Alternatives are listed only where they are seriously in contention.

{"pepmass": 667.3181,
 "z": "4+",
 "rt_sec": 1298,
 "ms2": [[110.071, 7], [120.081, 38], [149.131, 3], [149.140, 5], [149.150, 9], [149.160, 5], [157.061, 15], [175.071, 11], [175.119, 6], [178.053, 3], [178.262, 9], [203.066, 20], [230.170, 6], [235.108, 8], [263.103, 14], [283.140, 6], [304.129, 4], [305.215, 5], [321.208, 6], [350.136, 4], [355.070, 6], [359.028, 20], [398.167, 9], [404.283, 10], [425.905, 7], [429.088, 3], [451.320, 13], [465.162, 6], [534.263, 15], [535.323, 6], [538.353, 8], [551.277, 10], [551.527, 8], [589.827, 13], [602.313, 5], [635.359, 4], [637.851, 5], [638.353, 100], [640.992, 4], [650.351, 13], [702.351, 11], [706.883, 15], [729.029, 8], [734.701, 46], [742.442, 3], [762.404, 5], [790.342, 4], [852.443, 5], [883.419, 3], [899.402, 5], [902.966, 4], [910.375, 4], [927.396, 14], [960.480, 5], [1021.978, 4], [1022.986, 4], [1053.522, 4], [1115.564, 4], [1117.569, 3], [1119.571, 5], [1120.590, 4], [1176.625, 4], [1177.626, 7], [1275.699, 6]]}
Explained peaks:
175.119	y1 +R
534.263	y5
589.827	y8^2 +PK[TMTpro]D
1275.699	y9 +P
638.353	y9^2
425.905	y9^3
706.883	y10^2 +H
852.443	y12^2 +YQ
902.966	y13^2 +T
602.313	y13^3
960.480	y14^2 +D
702.351	y16^3 +GQ
734.701	y17^3 +P
203.066	b2 +SD
350.136	b3 +F
465.162	b4 +D
762.404	y11-17^2
175.071	a2
235.108	internal-DF-28
263.103	internal-DF
283.140	internal-PGQ
398.167	internal-DPGQ
742.442	internal-PPK[TMTpro]D
110.071	immonium H
120.081	immonium F
305.215	tag ion
First choice: SDFDPGQDTYQHPPK[TMTpro]DSSGQR
Match confidence: 99%
Could also be: none close
Mods: a TMTpro tag on K15 | Theoretical neutral mass: 2665.2329 Da | Explained intensity: 60% | Bonds covered: 12 of 20 | Source protein: Aconitate hydratase, mitochondrial (Aco2, Q99KI0) | Position in protein: 535-555 | Species: Mus musculus | Measured neutral mass: 2665.243 Da

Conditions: Material from Mus musculus was analysed. Recorded for this sample: material: heart. The digesting enzyme was trypsin. Note that the data were acquired on Orbitrap Fusion Lumos with HCD fragmentation.